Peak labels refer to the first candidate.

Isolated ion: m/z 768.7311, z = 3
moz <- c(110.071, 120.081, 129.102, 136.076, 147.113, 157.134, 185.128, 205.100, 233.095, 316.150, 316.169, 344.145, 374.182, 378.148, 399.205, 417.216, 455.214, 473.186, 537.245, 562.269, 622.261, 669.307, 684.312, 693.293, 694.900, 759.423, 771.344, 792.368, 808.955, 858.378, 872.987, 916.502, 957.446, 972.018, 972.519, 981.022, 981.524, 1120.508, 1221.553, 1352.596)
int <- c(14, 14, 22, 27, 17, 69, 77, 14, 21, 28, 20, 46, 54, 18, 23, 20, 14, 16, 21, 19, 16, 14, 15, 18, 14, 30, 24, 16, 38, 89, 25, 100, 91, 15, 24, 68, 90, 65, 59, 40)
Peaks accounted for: 129.102 = y1-H2O; 147.113 = y1; 316.150 = a3; 344.145 = b3; 473.186 = b4; 694.900 = y11++; 759.423 = y12++; 808.955 = y13++; 872.987 = y14++; 916.502 = y15++; 972.018 = y16-H2O++; 972.519 = y16-H2O++ 13C; 981.022 = y16++; 981.524 = y16++ 13C
Suggested sequence: S[Formyl]DLESQVESLREELIC[Carbamidomethyl]LKK - less likely, 25%; alternatively [Formyl]-SDLESQVESLREELIC[Carbamidomethyl]LKK - less likely, 10%
The fragments leave the site open.
Measured neutral mass: 2303.171 Da

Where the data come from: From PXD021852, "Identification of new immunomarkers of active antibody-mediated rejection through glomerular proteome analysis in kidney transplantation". The sample derives from Homo sapiens. Sample details: material: laser-microdissected glomeruli from FFPE kidney allograft biopsy. Digestion protease: trypsin. Acquisition instrument: Orbitrap Fusion Lumos.